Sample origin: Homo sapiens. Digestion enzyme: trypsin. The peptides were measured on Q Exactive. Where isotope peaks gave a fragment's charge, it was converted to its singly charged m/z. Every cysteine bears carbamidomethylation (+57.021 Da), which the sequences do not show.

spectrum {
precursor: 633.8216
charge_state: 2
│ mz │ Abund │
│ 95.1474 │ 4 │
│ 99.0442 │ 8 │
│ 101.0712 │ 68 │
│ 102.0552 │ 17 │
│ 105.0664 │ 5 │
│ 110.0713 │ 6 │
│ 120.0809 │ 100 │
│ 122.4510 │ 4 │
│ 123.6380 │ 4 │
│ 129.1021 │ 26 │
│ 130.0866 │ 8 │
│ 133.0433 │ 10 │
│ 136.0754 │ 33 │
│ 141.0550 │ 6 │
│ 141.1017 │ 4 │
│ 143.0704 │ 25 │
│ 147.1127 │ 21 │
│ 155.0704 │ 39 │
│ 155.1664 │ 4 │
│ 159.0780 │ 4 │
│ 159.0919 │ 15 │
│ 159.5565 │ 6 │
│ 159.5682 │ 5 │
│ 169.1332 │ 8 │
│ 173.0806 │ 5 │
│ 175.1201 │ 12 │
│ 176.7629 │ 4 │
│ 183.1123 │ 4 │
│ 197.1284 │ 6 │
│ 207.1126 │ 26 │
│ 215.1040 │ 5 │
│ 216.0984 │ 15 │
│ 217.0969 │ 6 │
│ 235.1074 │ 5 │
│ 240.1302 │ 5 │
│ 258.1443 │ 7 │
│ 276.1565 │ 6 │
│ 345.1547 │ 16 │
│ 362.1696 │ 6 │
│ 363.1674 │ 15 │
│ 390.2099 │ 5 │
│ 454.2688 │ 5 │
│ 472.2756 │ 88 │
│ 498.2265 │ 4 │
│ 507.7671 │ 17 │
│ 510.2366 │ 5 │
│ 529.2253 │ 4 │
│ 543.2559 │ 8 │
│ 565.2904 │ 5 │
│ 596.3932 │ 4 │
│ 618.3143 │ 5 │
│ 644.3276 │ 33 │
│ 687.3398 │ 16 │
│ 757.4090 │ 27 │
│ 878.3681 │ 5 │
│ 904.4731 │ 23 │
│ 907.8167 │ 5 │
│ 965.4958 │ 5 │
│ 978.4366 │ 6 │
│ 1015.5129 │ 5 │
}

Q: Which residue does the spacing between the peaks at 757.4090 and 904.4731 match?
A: The residue mass of phenylalanine (F) is 147.0684, which matches the gap of 147.0641.

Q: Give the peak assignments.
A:
Imm-Q: 101.0712
Imm-E: 102.0552
Imm-F: 120.0809
y1-H2O: 129.1021
y1-NH3: 130.0866
y1: 147.1127
PV-CO internal: 169.1332
PV internal: 197.1284
a2: 207.1126
SQ internal: 216.0984
b2-H2O: 217.0969
b2: 235.1074
y2-H2O: 258.1443
y2: 276.1565
b3-H2O: 345.1547
b3: 363.1674
y4-H2O: 454.2688
y4: 472.2756
y9-H2O++: 507.7671
b4: 510.2366
y6: 644.3276
y7: 757.4090
y8: 904.4731
y9-NH3: 1015.5129

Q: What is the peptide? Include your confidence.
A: FSQFLGDPVEK
How sure: 0.99

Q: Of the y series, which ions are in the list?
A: y1, y2, y4, y6, y7 and y8.